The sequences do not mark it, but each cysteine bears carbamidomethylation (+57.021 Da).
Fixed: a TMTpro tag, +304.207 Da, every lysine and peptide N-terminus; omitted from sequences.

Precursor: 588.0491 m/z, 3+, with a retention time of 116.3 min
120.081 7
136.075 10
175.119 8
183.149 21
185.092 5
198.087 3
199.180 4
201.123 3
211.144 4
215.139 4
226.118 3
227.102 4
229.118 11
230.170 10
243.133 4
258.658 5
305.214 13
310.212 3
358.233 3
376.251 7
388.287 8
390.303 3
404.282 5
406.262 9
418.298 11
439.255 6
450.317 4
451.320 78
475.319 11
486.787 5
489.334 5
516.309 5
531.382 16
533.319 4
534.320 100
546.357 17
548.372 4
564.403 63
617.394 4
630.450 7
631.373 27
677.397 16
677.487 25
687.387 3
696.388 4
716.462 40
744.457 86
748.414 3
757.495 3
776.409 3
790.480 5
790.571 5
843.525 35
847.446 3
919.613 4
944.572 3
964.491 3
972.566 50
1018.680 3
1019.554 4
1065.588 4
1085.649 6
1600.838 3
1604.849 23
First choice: TQPIVEILLK
Match confidence: high, 99%
Modified residues: only the fixed ones | Precursor mass error: -0.4 ppm | Explained intensity: 71% | Bonds covered: 9 of 9 | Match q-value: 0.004 | From protein: Calcium-binding protein 39-like (Cab39l, Q9DB16) | Location: 287-296
Fragment matches:
m/z 534.320: b2
m/z 744.457: b4
m/z 451.320: y1
m/z 564.403: y2
m/z 972.566: b6
m/z 716.462: a4
m/z 843.525: b5
m/z 631.373: b3
m/z 677.487: y3
m/z 183.149: internal-PI-CO
m/z 305.214: cleaved tag
m/z 229.118: internal-VE
m/z 406.262: b1
m/z 439.255: internal-PIVE
m/z 1085.649: b7
m/z 790.571: y4
m/z 516.309: b2-H2O
m/z 215.139: internal-EI-CO
m/z 211.144: internal-PI
m/z 919.613: y5
m/z 243.133: internal-EI
m/z 201.123: internal-VE-CO
m/z 226.118: internal-QP
m/z 1018.680: y6
m/z 944.572: a6
m/z 310.212: internal-PIV

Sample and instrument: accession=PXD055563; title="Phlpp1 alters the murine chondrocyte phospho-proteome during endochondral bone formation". The sample was taken from Mus musculus. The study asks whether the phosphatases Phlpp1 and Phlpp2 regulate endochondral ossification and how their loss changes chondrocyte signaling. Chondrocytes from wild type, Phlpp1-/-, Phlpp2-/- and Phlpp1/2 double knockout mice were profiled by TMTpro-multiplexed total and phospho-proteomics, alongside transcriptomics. Sample details: material: chondrocytes; extract: total protein (unenriched); fraction: 04. Cleaved with trypsin. Source instrument: Orbitrap Fusion Lumos.